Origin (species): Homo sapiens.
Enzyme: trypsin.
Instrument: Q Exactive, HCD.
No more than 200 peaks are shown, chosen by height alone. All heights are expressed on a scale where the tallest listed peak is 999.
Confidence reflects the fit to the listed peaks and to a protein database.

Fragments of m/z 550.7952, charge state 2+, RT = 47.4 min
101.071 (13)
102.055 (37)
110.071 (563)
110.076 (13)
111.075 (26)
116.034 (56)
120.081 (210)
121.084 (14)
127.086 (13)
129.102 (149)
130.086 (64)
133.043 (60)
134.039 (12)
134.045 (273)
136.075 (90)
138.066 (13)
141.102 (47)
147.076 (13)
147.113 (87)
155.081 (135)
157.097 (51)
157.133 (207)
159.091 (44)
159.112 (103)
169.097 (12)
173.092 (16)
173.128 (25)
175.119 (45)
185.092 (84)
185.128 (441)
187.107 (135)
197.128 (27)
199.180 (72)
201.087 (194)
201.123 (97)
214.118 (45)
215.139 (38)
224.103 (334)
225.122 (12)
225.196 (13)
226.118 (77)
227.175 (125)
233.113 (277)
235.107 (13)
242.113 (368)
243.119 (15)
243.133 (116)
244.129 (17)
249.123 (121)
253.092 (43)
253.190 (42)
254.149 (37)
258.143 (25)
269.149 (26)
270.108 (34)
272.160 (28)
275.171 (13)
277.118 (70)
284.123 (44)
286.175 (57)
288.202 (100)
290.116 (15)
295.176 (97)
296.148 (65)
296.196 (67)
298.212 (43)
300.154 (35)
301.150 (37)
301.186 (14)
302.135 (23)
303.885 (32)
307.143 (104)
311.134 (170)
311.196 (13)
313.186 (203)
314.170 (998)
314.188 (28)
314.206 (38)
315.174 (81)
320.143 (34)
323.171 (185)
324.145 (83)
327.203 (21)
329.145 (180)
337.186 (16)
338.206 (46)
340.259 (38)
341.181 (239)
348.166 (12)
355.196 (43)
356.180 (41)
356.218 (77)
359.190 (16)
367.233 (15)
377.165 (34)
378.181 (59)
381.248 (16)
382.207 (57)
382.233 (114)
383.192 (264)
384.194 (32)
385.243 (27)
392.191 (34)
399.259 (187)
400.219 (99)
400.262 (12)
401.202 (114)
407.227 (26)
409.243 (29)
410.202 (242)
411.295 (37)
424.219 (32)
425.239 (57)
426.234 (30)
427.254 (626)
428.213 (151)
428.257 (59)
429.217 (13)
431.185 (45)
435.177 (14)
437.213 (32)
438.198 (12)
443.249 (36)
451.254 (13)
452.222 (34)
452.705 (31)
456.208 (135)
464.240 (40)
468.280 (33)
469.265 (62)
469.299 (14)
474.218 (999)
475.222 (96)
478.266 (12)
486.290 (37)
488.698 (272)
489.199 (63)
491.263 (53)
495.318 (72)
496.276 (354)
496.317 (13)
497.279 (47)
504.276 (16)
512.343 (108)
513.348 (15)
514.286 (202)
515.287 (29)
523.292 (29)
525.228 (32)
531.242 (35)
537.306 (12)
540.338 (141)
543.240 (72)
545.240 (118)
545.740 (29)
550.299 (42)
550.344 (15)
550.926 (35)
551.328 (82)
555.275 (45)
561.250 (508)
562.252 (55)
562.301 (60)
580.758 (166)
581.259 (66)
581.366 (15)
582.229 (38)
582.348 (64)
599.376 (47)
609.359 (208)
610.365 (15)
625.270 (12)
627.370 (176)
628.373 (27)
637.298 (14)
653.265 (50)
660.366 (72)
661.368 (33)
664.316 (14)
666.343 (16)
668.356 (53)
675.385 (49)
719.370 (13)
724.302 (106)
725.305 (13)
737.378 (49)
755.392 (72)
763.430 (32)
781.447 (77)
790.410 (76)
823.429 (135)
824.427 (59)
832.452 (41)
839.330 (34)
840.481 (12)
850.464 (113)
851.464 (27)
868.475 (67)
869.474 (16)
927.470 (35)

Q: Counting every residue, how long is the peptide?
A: Residue count: 11.

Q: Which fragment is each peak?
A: [(134.045, "y1"), (233.113, "y2"), (320.143, "y3"), (377.165, "y4"), (474.218, "y5"), (561.250, "y6"), (185.128, "b2"), (314.170, "b3"), (427.254, "b4"), (540.338, "b5"), (627.370, "b6"), (781.447, "b8"), (868.475, "b9"), (116.034, "y1-H2O"), (302.135, "y3-H2O"), (456.208, "y5-H2O"), (543.240, "y6-H2O"), (409.243, "b4-H2O"), (609.359, "b6-H2O"), (763.430, "b8-H2O"), (850.464, "b9-H2O"), (157.133, "a2"), (286.175, "a3"), (399.259, "a4"), (512.343, "a5"), (599.376, "a6"), (840.481, "a9"), (224.103, "int SPG-H2O"), (226.118, "int GSV-H2O"), (242.113, "int SPG"), (244.129, "int GSV"), (296.196, "int LLS-H2O"), (314.206, "int LLS"), (329.145, "int SPGS"), (338.206, "int ELL-H2O"), (341.181, "int PGSV"), (355.196, "int LSPG"), (356.218, "int ELL"), (443.249, "int ELLS"), (102.055, "immonium E"), (243.119, "int SPG iso1"), (315.174, "b3 iso1"), (400.262, "a4 iso1"), (428.257, "b4 iso1"), (475.222, "y5 iso1"), (513.348, "a5 iso1"), (562.252, "y6 iso1"), (610.365, "b6-H2O iso1"), (628.373, "b6 iso1"), (851.464, "b9-H2O iso1"), (869.474, "b9 iso1")]

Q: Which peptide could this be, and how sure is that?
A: {"IAELLSPGSVD": 0.99}

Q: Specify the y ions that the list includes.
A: y1, y2, y3, y4, y5 and y6.

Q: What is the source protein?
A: Serpin B6 (SERPINB6, P35237), residues 146 to 156.